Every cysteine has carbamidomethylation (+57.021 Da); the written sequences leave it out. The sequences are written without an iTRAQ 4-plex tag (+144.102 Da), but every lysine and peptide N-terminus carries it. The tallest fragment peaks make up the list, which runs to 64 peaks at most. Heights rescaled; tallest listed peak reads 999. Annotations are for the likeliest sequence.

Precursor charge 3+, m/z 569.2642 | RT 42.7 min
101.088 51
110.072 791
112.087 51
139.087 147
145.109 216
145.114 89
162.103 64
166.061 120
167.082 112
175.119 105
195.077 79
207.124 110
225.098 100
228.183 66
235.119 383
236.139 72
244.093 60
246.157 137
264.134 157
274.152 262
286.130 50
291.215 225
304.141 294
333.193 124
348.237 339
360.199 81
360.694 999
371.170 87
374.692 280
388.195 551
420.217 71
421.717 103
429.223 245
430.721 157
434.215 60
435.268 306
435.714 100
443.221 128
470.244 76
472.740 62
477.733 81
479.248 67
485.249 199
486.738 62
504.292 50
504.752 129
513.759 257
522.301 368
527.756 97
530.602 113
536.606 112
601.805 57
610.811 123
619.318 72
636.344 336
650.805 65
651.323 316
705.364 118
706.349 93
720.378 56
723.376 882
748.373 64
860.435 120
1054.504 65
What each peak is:
291.215 → y1 +K
348.237 → y2 +G
435.268 → y3 +S
522.301 → y4 +S
636.344 → y5 +N
723.376 → y6 +S
860.435 → y7 +H
430.721 → y7++
479.248 → y8++ +P
274.152 → b1 +E
388.195 → b2 +N
485.249 → b3 +P
504.292 → y4-H2O
619.318 → y5-NH3
705.364 → y6-H2O
706.349 → y6-NH3
421.717 → y7-H2O++
470.244 → y8-H2O++
513.759 → y9-H3PO4++
610.811 → y11-H3PO4++
371.170 → b2-NH3
651.323 → b5-H3PO4
748.373 → b6-H3PO4
443.221 → b7-H3PO4++
486.738 → b8-H3PO4++
246.157 → a1
360.199 → a2
536.606 → p-H3PO4+++
207.124 → internal-PH-CO
225.098 → internal-HS
235.119 → internal-PH
110.072 → imm(H)
145.109 → tag ion
Candidate sequences:
  ENPPS[Phospho]PHSNSSGK (99%)
Modified residues: phosphorylation on S5 | Bond coverage: 11 of 12 | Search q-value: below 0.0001 | Protein match: Swi5-dependent recombination DNA repair protein 1 homolog (Sfr1, Q8BP27) | Position in protein: 111-123 | Organism: Mus musculus | Residues the ladder does not order: P4-S5

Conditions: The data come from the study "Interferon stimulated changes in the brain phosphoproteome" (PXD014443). The analysed material came from Mus musculus. Experimental condition: material: primary astrocytes; extract: singly phosphorylated peptides; fraction: 2. Proteins were subjected to digestion with trypsin. The mass spectrometer used for acquisition was Q Exactive.